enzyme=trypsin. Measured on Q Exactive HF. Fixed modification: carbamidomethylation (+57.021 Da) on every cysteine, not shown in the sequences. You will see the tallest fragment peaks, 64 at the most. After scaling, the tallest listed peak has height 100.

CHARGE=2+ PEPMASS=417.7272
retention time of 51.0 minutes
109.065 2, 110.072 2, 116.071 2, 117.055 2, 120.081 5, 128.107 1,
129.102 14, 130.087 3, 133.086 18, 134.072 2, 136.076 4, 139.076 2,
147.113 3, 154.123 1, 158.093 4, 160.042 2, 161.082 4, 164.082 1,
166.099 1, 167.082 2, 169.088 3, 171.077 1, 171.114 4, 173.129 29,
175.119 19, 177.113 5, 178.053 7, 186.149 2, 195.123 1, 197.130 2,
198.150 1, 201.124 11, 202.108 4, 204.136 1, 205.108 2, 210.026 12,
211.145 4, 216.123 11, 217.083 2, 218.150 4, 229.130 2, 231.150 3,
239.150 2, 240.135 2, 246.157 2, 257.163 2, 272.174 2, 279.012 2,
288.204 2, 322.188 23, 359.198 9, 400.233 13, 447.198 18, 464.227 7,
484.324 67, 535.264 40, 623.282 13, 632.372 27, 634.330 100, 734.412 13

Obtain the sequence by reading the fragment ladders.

With a charge of 2+, the precursor at m/z 417.7272 amounts to 833.440 Da as a neutral molecule.

y series (read from the C-terminus; start 19.018, water plus a proton):
y1 175.119: +156.101 = R
y2 246.157: +71.038 = A
y? 464.227: +218.070 = possibly A + M(+15.99), or M + S (order not shown)
y? 535.264: +71.037 = A
y? 634.330: +99.066 = V
Remainder from the last y ion to MH+: 200.12 = possibly L/I + S, or T + V (order not shown)

Combined: {200.12}VA{218.070}AR. These steps give only the mass of each gap.

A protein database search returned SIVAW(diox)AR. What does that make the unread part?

200.12 Da is SI, whose residues add up to 200.116.
218.070 Da is W(diox), whose residues add up to 218.069.
The peptide's calculated mass is 833.440 Da.

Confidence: 0.90
Marked peaks: 634.33 [y5]; 535.26 [y4]; 173.13 [a2]; 175.12 [y1]; 447.20 [y3-NH3]; 201.12 [b2]; 464.23 [y3]; 158.09 [y1-NH3]; 171.11 [internal VA]; 246.16 [y2]; 229.13 [y2-NH3]